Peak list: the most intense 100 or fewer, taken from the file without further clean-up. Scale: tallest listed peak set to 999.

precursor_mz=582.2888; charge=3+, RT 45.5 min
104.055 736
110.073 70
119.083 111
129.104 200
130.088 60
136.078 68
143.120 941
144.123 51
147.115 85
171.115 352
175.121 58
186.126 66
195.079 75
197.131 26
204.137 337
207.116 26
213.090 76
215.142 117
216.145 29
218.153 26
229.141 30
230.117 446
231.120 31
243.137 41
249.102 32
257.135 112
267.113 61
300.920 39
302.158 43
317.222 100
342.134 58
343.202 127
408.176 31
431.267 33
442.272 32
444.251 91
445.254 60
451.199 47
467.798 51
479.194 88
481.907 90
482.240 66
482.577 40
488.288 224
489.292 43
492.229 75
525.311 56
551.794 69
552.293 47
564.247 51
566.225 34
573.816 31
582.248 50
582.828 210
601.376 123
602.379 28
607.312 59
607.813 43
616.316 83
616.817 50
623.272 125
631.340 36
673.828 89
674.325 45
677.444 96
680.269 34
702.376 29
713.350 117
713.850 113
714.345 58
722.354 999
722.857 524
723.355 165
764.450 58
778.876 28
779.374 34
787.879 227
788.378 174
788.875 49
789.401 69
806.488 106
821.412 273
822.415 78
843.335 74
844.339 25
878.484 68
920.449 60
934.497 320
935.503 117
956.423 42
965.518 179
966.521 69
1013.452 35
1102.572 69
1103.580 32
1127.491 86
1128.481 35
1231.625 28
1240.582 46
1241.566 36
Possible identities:
1. GIMPDEHSNYLGNIGK | secure
Mods: none
Molecular formula: C75H117N21O25S
Calculated monoisotopic mass: 1743.8250 Da
Precursor mass error: +11.2 ppm
Matched intensity: 66%
Bond coverage: 13 of 15
Precursor neutral mass: 1743.845 Da
Stretches of unproven order: G1-I2, N9-Y10
Assignments: 104.055 immonium M | 110.073 immonium H | 129.104 y1-H2O | 130.088 y1-NH3 | 136.078 immonium Y | 143.120 a2 | 144.123 a2 isotope | 147.115 y1 | 171.115 b2 | 186.126 y2-H2O | 204.137 y2 | 213.090 PD internal | 249.102 EH-H2O internal | 267.113 EH internal | 302.158 b3 | 317.222 y3 | 342.134 PDE internal | 431.267 y4 | 479.194 PDEH internal | 481.907 y13+++ | 482.240 y13+++ isotope | 482.577 y13+++ 2nd isotope | 488.288 y5 | 489.292 y5 isotope | 551.794 y10++ | 552.293 y10++ isotope | 566.225 PDEHS internal | 601.376 y6 | 602.379 y6 isotope | 607.312 y11-H2O++ | 607.813 y11-H2O++ isotope | 616.316 y11++ | 616.817 y11++ isotope | 673.828 y12++ | 674.325 y12++ isotope | 680.269 PDEHSN internal | 713.350 y13-H2O++ | 713.850 y13-H2O++ isotope | 714.345 y13-H2O++ 2nd isotope | 722.354 y13++ | 722.857 y13++ isotope | 723.355 y13++ 2nd isotope | 778.876 y14-H2O++ | 779.374 y14-H2O++ isotope | 787.879 y14++ | 788.378 y14++ isotope | 788.875 y14++ 2nd isotope | 878.484 y8 | 965.518 y9 | 966.521 y9 isotope | 1102.572 y10 | 1103.580 y10 isotope | 1231.625 y11
Likely interfering peptide: TQIVVMGMER, 2+, precursor 582.31. Ions: 175.121 y1 | 230.117 b2 | 343.202 b3 | 442.272 b4 | 492.229 y4 | 623.272 y5 | 821.412 y7 | 934.497 y8

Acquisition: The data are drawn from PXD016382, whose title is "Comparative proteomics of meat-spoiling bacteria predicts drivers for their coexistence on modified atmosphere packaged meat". Digestion protease: trypsin. Recorded with HCD fragmentation (instrument: Q Exactive HF-X).